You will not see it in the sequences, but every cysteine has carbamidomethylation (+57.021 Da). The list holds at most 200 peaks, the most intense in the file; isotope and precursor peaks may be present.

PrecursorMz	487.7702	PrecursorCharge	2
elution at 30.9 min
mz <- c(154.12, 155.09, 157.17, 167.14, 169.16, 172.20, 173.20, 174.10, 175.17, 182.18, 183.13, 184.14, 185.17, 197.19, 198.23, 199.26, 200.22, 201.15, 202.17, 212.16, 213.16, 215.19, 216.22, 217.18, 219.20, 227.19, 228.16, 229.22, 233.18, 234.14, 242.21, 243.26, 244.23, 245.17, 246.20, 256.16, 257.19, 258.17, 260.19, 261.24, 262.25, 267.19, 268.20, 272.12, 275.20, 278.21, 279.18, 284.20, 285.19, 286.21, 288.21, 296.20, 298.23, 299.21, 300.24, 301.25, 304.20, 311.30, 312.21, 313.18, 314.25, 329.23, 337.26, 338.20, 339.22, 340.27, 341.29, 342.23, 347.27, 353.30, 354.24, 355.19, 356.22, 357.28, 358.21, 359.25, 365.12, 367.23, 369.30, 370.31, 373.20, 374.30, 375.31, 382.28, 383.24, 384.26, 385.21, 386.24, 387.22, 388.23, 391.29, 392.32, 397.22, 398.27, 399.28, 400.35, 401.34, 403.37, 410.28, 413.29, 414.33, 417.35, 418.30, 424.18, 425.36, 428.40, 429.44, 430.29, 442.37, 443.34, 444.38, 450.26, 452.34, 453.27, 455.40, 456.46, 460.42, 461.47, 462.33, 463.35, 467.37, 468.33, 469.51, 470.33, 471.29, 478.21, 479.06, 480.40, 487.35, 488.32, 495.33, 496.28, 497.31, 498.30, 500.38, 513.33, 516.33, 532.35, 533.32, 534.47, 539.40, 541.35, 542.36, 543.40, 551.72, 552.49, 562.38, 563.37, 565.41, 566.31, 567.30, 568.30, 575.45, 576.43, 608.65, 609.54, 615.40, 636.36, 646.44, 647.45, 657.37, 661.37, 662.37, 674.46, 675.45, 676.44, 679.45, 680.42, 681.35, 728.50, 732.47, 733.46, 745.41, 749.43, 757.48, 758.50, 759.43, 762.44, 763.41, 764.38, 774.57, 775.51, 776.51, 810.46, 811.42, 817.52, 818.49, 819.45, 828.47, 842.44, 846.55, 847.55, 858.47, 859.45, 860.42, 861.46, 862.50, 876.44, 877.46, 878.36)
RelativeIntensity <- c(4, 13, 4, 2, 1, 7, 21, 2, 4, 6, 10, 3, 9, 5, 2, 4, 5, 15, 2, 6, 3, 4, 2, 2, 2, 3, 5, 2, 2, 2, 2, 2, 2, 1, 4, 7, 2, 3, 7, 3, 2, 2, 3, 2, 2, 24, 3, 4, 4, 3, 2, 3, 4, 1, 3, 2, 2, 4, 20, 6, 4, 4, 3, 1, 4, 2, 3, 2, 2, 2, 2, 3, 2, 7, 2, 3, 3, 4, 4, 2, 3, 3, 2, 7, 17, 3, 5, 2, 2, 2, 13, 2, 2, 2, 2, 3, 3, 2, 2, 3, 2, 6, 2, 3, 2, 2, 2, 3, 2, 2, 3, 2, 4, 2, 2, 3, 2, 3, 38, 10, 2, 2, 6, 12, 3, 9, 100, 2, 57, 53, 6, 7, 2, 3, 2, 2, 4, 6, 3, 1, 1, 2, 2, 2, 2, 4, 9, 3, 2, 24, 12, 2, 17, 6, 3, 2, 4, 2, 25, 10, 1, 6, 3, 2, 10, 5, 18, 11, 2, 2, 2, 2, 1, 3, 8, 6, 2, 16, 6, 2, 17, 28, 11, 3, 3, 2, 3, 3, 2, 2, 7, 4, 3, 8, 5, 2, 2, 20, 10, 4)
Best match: QAEAIALMK (confidence 0.99)
Modified residues: none
Formula: C42H75N11O13S
Monoisotopic mass: 973.5267 Da
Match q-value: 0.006
Assignments:
  278.21 y2
  391.29 y3
  462.33 y4
  575.45 y5
  646.44 y6
  775.51 y7
  846.55 y8
  200.22 b2
  329.23 b3
  757.48 y7-H2O
  182.18 b2-H2O
  183.13 b2-NH3
  312.21 b3-NH3
  383.24 b4-NH3
  495.33 b5-H2O
  496.28 b5-NH3
  566.31 b6-H2O
  679.45 b7-H2O
  810.46 b8-H2O
  172.20 a2
  479.06 precursor-H2O²⁺
  384.26 b4-NH3+i
  392.32 y3+i
  463.35 y4+i
  497.31 b5-NH3+i
  576.43 y5+i
  647.45 y6+i
  776.51 y7+i
  847.55 y8+i

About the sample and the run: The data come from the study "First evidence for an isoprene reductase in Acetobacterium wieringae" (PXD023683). Recorded for this sample: organism: enrichment culture (Acetobacterium wieringae and Comamonas sp.); material: cells; medium: H2/bicarbonate minimal medium; treatment: isoprene; time: 10 days. Cleaved with trypsin. Run on Orbitrap Fusion Lumos, fragmented with HCD. Fragments were measured at unit resolution, so match them within 0.5 m/z.